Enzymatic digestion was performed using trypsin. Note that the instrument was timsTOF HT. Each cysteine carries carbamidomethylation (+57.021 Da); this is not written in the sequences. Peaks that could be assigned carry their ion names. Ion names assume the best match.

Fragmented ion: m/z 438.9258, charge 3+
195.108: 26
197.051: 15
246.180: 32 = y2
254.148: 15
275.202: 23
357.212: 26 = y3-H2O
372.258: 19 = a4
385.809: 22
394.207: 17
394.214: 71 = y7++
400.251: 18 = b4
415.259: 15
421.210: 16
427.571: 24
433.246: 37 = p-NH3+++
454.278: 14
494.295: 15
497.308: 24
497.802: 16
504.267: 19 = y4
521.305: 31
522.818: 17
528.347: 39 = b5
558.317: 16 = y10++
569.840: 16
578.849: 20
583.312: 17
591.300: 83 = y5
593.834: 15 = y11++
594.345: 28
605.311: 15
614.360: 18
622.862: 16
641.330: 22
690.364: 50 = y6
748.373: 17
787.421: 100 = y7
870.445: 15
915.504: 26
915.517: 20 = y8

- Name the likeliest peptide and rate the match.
  KASLKPVSEEVK
Conf.: secure, 99%

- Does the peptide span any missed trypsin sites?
  missed=1; after K1.

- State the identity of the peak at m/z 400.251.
  The ion at m/z 400.251 is b4, corresponding to the first 4 residues (KASL), charge 1+.

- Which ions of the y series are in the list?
  y2, y4, y5, y6, y7, y8, y10 and y11.

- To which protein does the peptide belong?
  Uncharacterized protein (NEF87_004051, A0ABY6HWK5), residues 307 to 318.